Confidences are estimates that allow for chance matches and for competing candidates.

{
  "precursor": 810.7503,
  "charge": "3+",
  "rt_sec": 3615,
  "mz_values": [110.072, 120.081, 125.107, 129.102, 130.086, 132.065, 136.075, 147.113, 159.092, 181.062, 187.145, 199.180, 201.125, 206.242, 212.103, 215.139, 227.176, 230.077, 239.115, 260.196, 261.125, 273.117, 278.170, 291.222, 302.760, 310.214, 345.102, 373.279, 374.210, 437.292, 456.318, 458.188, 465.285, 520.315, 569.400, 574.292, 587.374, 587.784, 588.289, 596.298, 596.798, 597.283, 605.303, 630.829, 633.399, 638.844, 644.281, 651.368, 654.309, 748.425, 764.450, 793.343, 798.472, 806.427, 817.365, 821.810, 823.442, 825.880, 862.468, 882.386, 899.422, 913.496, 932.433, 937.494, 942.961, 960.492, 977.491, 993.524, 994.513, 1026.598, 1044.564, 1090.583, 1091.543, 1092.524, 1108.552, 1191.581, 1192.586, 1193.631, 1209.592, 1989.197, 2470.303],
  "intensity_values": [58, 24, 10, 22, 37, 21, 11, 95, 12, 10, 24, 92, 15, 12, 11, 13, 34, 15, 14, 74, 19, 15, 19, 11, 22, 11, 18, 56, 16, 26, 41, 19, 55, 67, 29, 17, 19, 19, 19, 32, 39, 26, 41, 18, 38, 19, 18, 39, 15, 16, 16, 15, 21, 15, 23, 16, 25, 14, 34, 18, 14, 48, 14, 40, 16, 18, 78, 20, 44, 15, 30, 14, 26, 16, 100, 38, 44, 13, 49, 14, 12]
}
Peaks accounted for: {"imm(H)": 110.072, "y1-H2O": 129.102, "y1-NH3": 130.086, "imm(Y)": 136.075, "y1": 147.113, "y3^2": 187.145, "a2": 199.180, "b2": 227.176, "y2": 260.196, "int DND": 345.102, "y3": 373.279, "int IM(+15.99)L": 374.210, "y4-CH4SO": 456.318, "int DNDI": 458.188, "y4": 520.315, "y5-CH4SO": 569.400, "y5": 633.399, "y6": 748.425, "y7-CH4SO": 798.472, "y7": 862.468, "b15^2": 899.422, "y8-CH4SO": 913.496, "y8": 977.491}
Suggested sequence: IIRHPDYN(+0.98)KDTVDNDIM(+15.99)LIK
ID confidence: 0.90
Runners-up: none found
Elemental formula: C106H172N28O35S; Mass error: +1.2 ppm; Share of listed intensity explained: 42%; Bond coverage: 9 of 19; Stretches of unproven order: R3-V12

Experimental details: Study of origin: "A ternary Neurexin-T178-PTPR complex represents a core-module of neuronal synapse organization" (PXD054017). The study's record names Mus musculus and Rattus norvegicus. Brain or neuron membrane fractions solubilized in CL-91, affinity-purified, run briefly on SDS-PAGE, lanes cut in two sections, in-gel trypsin digest; nanoLC C18, acetic acid/acetonitrile gradient, Orbitrap Elite (CID top10) or Q Exactive HF-X (HCD top25), positive mode. Enzymatic digestion was performed using trypsin.